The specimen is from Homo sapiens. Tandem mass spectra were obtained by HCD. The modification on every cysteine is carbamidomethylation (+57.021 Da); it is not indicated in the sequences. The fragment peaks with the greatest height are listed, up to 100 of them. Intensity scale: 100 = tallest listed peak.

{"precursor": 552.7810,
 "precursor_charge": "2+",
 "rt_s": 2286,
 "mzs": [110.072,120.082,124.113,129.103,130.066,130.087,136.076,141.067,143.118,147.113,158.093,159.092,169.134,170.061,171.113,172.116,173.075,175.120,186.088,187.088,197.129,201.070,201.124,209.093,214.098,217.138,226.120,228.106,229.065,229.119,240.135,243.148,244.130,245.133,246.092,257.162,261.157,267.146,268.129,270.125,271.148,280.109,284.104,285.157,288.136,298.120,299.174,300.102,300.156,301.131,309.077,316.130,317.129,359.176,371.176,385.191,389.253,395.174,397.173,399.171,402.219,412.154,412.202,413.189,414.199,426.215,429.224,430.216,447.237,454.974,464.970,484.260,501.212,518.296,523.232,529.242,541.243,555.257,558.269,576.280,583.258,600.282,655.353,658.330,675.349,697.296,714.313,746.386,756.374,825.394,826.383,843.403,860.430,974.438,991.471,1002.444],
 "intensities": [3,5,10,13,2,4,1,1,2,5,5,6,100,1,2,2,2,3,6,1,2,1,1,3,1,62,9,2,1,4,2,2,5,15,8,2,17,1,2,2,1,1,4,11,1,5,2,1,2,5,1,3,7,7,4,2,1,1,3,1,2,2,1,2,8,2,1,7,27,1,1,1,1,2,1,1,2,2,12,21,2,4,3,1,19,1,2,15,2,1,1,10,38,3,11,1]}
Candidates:
  IMNAVEWNK | almost certain
Modifications: none | Molecular formula: C49H77N13O14S | Monoisotopic mass: 1103.5434 Da | Mass error: +3.7 ppm | Backbone bonds with an ion: 8 of 8 | From protein: eIF5-mimic protein 1 (BZW2, Q9Y6E2) | Species: Homo sapiens | Residues the ladder does not order: none
Labelled peaks: y(1)-H2O (129.103), y(1)-NH3 (130.087), int. AV-CO (143.118), y(1) (147.113), int. NA-CO (158.093), imm. W (159.092), int. AV (171.113), int. NA (186.088), int. VE-CO (201.124), a(2) (217.138), int. VE (229.119), y(2)-H2O (243.148), y(2)-NH3 (244.130), b(2) (245.133), int. MN (246.092), y(2) (261.157), int. NAV (285.157), int. EW-CO (288.136), int. EW-H2O (298.120), int. AVE (300.156), int. WN (301.131), int. EW (316.130), int. MNA (317.129), b(3) (359.176), a(4) (402.219), b(4)-H2O (412.202), b(4)-NH3 (413.189), int. NAVE (414.199), y(3)-H2O (429.224), b(4) (430.216), y(3) (447.237), int. VEWN (529.242), y(4)-H2O (558.269), y(4) (576.280), b(6) (658.330), y(5) (675.349), y(6) (746.386), y(7)-NH3 (843.403), y(7) (860.430), y(8)-NH3 (974.438), y(8) (991.471)